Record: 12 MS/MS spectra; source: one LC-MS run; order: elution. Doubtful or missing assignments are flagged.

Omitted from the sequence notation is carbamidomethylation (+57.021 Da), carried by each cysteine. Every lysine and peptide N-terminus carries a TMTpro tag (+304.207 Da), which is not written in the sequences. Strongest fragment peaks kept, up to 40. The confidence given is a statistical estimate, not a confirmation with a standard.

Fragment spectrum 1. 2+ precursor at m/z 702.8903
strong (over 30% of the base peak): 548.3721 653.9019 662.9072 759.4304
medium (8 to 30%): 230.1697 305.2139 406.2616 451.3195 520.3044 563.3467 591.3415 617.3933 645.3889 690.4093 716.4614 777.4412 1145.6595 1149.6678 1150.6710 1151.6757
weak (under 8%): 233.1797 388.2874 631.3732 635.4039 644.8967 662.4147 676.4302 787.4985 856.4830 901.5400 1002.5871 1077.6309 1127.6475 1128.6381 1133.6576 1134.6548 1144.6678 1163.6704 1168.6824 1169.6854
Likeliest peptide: TNAVS(+79.97)PK
Chance of being right: 99%
Peaks accounted for:
451.32 → y1
548.37 → y2
406.26 → b1
520.30 → b2
591.34 → b3
690.41 → b4
617.39 → y3-98
716.46 → y4-98
787.50 → y5-98
901.54 → y6-98
759.43 → b5-98
856.48 → b6-98
563.35 → a3
662.41 → a4
653.90 → precursor-98(2+)
305.21 → whole tag

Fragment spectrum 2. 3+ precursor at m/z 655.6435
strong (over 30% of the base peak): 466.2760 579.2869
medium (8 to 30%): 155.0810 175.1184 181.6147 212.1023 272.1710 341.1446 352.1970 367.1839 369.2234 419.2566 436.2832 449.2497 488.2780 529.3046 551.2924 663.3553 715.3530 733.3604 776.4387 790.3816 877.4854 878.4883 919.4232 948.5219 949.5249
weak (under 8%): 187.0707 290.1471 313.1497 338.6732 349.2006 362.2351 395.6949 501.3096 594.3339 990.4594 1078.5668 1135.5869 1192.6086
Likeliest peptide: GGCPGGEATLS(+79.97)QPPPR
Chance of being right: 99%
Peaks accounted for:
175.12 → y1
272.17 → y2
369.22 → y3
466.28 → y4
594.33 → y5
362.24 → b1
419.26 → b2
579.29 → b3
733.36 → b5
790.38 → b6
919.42 → b7
990.46 → b8
352.20 → y3-17
449.25 → y4-17
663.36 → y6-98
776.44 → y7-98
877.49 → y8-98
948.52 → y9-98
715.35 → b5-18
551.29 → a3
155.08 → PG internal
187.07 → GE internal
212.10 → PGG internal
341.14 → PGGE internal
878.49 → y8-98 isotope

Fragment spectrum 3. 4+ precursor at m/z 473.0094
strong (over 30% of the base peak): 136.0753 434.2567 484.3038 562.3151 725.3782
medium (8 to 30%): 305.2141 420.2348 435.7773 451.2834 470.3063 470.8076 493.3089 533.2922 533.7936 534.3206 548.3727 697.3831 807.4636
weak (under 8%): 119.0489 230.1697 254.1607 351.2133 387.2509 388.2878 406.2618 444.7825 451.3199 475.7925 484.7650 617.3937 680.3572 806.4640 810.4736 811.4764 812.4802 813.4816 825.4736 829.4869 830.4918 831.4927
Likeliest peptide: EQYVPPRS(+79.97)PK
Chance of being right: 99%
Peaks accounted for:
451.32 → y1
548.37 → y2
484.77 → y5(2+)
533.29 → y6(2+)
434.26 → b1
562.32 → b2
725.38 → b3
617.39 → y3-98
387.25 → y4-98(2+)
435.78 → y5-98(2+)
484.30 → y6-98(2+)
406.26 → a1
534.32 → a2
697.38 → a3
254.16 → PR internal
351.21 → PPR internal
136.08 → Imm-Y
305.21 → whole tag
533.79 → y6(2+) isotope

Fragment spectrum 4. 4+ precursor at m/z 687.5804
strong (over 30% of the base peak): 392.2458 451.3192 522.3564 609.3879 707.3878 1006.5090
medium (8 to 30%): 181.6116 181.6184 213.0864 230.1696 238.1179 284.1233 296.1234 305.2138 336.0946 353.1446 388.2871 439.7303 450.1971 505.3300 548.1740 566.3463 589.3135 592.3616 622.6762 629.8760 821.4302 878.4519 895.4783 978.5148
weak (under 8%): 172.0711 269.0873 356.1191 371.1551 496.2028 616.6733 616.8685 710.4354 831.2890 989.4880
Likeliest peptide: SLSDNGQPGT(+79.97)PDPADSGGTSAK
Chance of being right: 70%
Alternative assignments: SLSDNGQPGTPDPADS(+79.97)GGTSAK, 30%
The doubt is over which residue is modified.
Peaks accounted for for the leading candidate:
451.32 → y1
522.36 → y2
609.39 → y3
710.44 → y4
392.25 → b1
505.33 → b2
592.36 → b3
707.39 → b4
821.43 → b5
878.45 → b6
1006.51 → b7
989.49 → b7-17
978.51 → a7
172.07 → NG internal
213.09 → PD internal
284.12 → DPA internal
336.09 → PGT(+79.97) internal
371.16 → PADS internal
496.20 → PDPAD internal
548.17 → PGT(+79.97)PD internal
305.21 → whole tag

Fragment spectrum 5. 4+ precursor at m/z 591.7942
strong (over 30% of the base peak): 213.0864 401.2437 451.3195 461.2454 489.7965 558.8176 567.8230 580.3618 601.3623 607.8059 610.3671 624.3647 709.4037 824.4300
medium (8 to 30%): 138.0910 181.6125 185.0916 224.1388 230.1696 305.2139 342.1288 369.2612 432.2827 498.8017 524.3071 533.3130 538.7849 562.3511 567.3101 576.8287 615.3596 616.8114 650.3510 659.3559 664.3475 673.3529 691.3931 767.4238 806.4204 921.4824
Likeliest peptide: KGS(+79.97)DSS(+79.97)IPDEEK
Chance of being right: 90%
Alternative assignments: KGS(+79.97)DS(+79.97)SIPDEEK, 10%
The doubt is over which residue is modified.
Peaks accounted for for the leading candidate:
451.32 → y1
580.36 → y2
709.40 → y3
824.43 → y4
921.48 → y5
461.25 → y5(2+)
369.26 → b1(2+)
538.78 → b4(2+)
562.35 → y2-18
691.39 → y3-18
806.42 → y4-18
432.28 → b3-98(2+)
489.80 → b4-98(2+)
533.31 → b5-98(2+)
616.81 → b6-98(2+)
673.35 → b7-98(2+)
185.09 → PD-28 internal
213.09 → PD internal
342.13 → PDE internal
305.21 → whole tag

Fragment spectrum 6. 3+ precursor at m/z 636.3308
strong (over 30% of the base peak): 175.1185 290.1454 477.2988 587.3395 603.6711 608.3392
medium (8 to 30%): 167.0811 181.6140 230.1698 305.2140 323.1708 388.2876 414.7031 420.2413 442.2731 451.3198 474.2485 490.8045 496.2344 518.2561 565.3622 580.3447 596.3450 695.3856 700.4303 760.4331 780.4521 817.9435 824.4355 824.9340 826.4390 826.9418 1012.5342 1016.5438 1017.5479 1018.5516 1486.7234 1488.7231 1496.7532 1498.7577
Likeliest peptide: DQKLS(+79.97)ELDDR
Chance of being right: 99%
Peaks accounted for:
175.12 → y1
290.15 → y2
518.26 → y4
420.24 → b1
490.80 → b3(2+)
695.39 → y9-98(2+)
760.43 → b8-98(2+)
817.94 → b9-98(2+)
603.67 → precursor-98(3+)
305.21 → whole tag

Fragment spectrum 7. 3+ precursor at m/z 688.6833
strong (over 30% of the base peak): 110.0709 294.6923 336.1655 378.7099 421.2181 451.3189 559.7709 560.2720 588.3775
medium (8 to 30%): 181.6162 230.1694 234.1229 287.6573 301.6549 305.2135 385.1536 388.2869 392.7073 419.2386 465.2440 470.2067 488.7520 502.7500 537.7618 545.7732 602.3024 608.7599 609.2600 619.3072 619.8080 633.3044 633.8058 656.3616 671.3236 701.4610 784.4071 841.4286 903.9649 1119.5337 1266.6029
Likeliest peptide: CHS(+79.97)LGYNFIHK
Chance of being right: 99%
Peaks accounted for:
451.32 → y1
588.38 → y2
294.69 → y2(2+)
701.46 → y3
465.24 → b1
602.30 → b2
301.65 → b2(2+)
385.15 → b3(2+)
470.21 → b5(2+)
608.76 → b7(2+)
671.32 → b3-98
336.17 → b3-98(2+)
784.41 → b4-98
392.71 → b4-98(2+)
841.43 → b5-98
421.22 → b5-98(2+)
502.75 → b6-98(2+)
559.77 → b7-98(2+)
633.30 → b8-98(2+)
110.07 → Imm-H
305.21 → whole tag
560.27 → b7-98(2+) isotope
609.26 → b7(2+) isotope

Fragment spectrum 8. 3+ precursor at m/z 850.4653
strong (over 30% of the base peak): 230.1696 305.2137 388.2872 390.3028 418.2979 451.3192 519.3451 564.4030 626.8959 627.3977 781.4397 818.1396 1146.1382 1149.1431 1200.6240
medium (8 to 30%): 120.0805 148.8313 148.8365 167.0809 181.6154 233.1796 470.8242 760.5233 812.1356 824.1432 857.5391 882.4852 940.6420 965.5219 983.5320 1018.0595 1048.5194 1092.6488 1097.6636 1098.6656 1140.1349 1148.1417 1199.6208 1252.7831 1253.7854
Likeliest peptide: LTFDTTFS(+79.97)PNTGKK
Chance of being right: 98%
Peaks accounted for:
451.32 → y1
940.64 → y3
470.82 → y3(2+)
1252.78 → y6
626.90 → y6(2+)
418.30 → b1
519.35 → b2
781.44 → b4
882.49 → b5
983.53 → b6
965.52 → b6-18
1199.62 → b8-98
390.30 → a1
120.08 → Imm-F
305.21 → whole tag
627.40 → y6(2+) isotope
1200.62 → b8-98 isotope
1253.79 → y6 isotope

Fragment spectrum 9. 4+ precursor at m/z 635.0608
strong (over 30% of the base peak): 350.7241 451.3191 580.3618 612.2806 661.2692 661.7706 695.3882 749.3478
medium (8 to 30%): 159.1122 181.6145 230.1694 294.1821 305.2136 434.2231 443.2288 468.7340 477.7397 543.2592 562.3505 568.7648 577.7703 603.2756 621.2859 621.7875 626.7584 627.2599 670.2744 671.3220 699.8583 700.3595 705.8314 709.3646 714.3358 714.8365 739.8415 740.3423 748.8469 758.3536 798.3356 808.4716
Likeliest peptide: RGS(+79.97)ISS(+79.97)MSSVSSVLDEK
Chance of being right: 55%
Alternative assignments: RGS(+79.97)IS(+79.97)SMSSVSSVLDEK, 40%
The doubt is over which residue is modified.
Peaks accounted for for the leading candidate:
451.32 → y1
580.36 → y2
695.39 → y3
808.47 → y4
443.23 → b5(2+)
562.35 → y2-18
294.18 → b3-98(2+)
350.72 → b4-98(2+)
434.22 → b5-18(2+)
477.74 → b6-98(2+)
543.26 → b7-98(2+)
626.76 → b8-18(2+)
670.27 → b9-18(2+)
305.21 → whole tag
627.26 → b8-18(2+) isotope

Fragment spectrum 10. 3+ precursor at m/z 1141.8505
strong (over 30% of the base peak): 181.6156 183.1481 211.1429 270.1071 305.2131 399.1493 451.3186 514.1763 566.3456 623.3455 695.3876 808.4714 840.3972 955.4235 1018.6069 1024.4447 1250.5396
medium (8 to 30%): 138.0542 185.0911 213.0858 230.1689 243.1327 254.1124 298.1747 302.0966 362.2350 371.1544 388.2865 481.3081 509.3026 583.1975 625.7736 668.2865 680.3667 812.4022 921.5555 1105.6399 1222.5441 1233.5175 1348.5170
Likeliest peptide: GFNGCDS(+79.97)PEPDGEDSLEQSPLLEDK
Chance of being right: 99%
Peaks accounted for:
451.32 → y1
566.35 → y2
695.39 → y3
808.47 → y4
921.56 → y5
1018.61 → y6
1105.64 → y7
362.24 → b1
509.30 → b2
623.35 → b3
680.37 → b4
840.40 → b5
955.42 → b6
1348.52 → b9
1024.44 → b7-98
1250.54 → b9-98
481.31 → a2
812.40 → a5
183.15 → PL-28 internal
185.09 → SP internal
211.14 → PL internal
213.09 → PD internal
243.13 → LE internal
270.11 → PDG internal
298.17 → SPL internal
302.10 → DGE internal
399.15 → EPDG internal
514.18 → PDGED internal
305.21 → whole tag

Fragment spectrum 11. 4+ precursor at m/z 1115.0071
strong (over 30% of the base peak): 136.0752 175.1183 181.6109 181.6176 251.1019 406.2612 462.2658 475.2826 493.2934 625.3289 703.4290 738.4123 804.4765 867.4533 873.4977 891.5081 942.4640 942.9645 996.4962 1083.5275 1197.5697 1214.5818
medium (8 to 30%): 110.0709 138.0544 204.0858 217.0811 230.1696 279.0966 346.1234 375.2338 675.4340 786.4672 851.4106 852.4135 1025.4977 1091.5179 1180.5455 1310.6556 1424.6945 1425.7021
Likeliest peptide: TSPLTSPTNCSHGGLS(+79.97)PSMLDYDTENLNSEEIYSSLR
Chance of being right: 85%
Peaks accounted for:
175.12 → y1
375.23 → y3
462.27 → y4
625.33 → y5
738.41 → y6
867.45 → y7
996.50 → y8
1083.53 → y9
1197.57 → y10
1310.66 → y11
1424.69 → y12
406.26 → b1
493.29 → b2
703.43 → b4
804.48 → b5
891.51 → b6
851.41 → b14(2+)
1180.55 → y10-17
475.28 → b2-18
786.47 → b5-18
873.50 → b6-18
942.46 → b16-98(2+)
675.43 → a4
217.08 → DT internal
251.10 → YS internal
279.10 → DY internal
346.12 → DTE internal
110.07 → Imm-H
136.08 → Imm-Y
942.96 → b16-98(2+) isotope
1425.70 → y12 isotope

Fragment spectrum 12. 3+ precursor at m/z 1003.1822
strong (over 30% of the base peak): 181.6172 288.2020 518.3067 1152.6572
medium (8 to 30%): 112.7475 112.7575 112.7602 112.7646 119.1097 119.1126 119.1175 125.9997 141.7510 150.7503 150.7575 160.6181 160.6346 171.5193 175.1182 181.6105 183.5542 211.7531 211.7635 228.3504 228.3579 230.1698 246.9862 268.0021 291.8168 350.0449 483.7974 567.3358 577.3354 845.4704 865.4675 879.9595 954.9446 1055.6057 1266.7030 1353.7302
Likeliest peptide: NKDS(+79.97)PYNFSNPPITVLEDIR
Chance of being right: 90%
Peaks accounted for:
175.12 → y1
288.20 → y2
845.47 → y7
1055.61 → y9
1152.66 → y10
1266.70 → y11
1353.73 → y12
483.80 → b3(2+)
518.31 → b4-98(2+)

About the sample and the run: Organism: Homo sapiens. Urea lysis, reduction/alkylation, LysC/trypsin digestion, TMT16 labelling, pooling, Fe-NTA phosphopeptide enrichment, StageTip desalting; hrMS2 on Orbitrap Eclipse (flow-through fractionated by basic reverse phase for RTS-SPS-MS3). Sample details: strain: RPE1; material: cells; tmt mix: wild type and Cdh1 mutant, barasertib and untreated. Protease for the digest: trypsin. Mass spectrometer: Orbitrap Eclipse. Fragmentation method: HCD.